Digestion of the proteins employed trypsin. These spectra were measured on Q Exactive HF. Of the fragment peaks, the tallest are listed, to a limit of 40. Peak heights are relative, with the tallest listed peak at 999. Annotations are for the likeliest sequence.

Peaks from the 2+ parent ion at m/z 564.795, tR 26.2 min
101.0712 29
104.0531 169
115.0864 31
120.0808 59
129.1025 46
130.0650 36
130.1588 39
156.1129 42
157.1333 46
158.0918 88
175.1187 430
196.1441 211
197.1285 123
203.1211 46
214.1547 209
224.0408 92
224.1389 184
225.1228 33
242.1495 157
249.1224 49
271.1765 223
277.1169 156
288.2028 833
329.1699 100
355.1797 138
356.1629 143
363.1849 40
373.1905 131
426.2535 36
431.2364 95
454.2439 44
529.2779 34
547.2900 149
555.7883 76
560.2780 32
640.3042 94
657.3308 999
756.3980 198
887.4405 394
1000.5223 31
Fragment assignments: 175.1187 [y1 +R], 431.2364 [y3 +QQ], 560.2780 [y4 +E], 657.3308 [y5 +P], 329.1699 [y5(2+)], 756.3980 [y6 +V], 887.4405 [y7 +M], 1000.5223 [y8 +L], 242.1495 [b2 +QL], 373.1905 [b3 +M], 158.0918 [y1-NH3], 640.3042 [y5-NH3], 224.1389 [b2-H2O], 225.1228 [b2-NH3], 355.1797 [b3-H2O], 356.1629 [b3-NH3], 454.2439 [b4-H2O], 101.0712 [a1], 214.1547 [a2], 555.7883 [precursor-H2O(2+)], 197.1285 [internal VP], 104.0531 [M immonium]
Candidates:
  QLMVPEQQR (confident)
PTMs: none
Calculated mass: 1127.5757 Da
Cleavages seen: 7 of 8
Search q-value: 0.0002